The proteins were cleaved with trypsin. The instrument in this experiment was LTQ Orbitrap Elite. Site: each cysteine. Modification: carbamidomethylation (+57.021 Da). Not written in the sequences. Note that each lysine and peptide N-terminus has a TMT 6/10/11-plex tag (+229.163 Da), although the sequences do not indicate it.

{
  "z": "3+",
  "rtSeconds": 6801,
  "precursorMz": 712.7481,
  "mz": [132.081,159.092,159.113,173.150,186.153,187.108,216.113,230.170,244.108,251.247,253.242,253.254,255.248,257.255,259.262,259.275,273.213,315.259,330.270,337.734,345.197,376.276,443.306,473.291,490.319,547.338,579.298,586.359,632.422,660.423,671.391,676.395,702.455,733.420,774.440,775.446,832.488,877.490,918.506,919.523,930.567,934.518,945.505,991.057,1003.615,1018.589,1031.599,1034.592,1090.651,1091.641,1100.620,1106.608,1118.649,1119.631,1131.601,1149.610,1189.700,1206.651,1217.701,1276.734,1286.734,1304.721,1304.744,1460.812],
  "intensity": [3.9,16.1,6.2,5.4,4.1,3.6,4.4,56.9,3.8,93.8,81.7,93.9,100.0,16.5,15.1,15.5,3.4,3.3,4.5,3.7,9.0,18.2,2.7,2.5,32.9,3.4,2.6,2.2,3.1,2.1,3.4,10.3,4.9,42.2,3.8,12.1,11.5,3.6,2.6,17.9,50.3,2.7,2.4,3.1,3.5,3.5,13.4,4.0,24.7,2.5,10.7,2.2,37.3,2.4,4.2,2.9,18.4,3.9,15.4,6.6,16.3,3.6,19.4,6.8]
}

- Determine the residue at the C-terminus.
  Residue: lysine (K).

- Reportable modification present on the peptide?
  Nope.

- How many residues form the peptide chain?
  Residue count: 13.

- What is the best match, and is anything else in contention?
  DKLDTSVSVGWNK
P(correct): 99%
Alternative assignments: none found

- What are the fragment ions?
  159.09	Imm-W
230.17	cleaved tag
345.20	b1
376.28	y1
473.29	y2-NH3
490.32	y2
676.40	y3
702.46	b2
733.42	y4
832.49	y5
919.52	y6
930.57	b4
1018.59	y7
1090.65	a6
1118.65	b6
1286.73	b8-H2O
1304.74	b8

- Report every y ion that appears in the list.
  y1, y2, y3, y4, y5, y6 and y7.

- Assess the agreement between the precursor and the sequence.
  The computed m/z is 712.7471; the error is therefore +1.4 ppm.

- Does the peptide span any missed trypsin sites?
  Yes: after K2 (1 in all).